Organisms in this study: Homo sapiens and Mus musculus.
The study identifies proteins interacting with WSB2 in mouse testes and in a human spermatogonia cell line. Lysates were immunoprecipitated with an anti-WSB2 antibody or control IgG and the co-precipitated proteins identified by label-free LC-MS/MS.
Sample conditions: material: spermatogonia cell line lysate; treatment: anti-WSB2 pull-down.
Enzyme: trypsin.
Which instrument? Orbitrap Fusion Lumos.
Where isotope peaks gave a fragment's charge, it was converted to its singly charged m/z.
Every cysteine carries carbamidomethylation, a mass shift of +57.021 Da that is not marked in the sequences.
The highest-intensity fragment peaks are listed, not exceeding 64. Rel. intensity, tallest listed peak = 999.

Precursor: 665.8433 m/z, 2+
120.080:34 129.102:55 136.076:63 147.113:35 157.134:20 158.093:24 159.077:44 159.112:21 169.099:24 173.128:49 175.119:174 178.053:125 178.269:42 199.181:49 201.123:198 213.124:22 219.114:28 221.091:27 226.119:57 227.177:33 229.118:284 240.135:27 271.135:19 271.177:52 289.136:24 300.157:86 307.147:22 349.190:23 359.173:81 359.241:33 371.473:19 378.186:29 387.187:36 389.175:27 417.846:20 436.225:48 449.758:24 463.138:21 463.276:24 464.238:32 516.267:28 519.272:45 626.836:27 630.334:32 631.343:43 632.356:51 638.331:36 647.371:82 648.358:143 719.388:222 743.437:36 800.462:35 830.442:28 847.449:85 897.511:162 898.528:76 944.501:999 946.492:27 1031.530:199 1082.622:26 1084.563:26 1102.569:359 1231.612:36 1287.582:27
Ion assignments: 175.119 [y1 +R], 359.241 [y3 +AL], 519.272 [y4 +C], 632.356 [y5 +L], 719.388 [y6 +S], 847.449 [y7 +Q], 944.501 [y8 +P], 1031.530 [y9 +S], 516.267 [y9^2], 1102.569 [y10 +A], 1231.612 [y11 +T[Formyl]], 229.118 [b2 +VT[Formyl]], 300.157 [b3 +A], 387.187 [b4 +S], 158.093 [y1-NH3], 271.177 [y2-NH3], 464.238 [y8-NH3^2], 1084.563 [y10-H2O], 201.123 [a2], 159.077 [int AS], 226.119 [int PQ]
Best hit: VT[Formyl]ASPQSLCALR
Confidence: 0.75
Runners-up: [Formyl]-VTASPQSLCALR - 0.10
Localization is not certain.
Organism: Bos taurus
Neutral mass: 1329.672 Da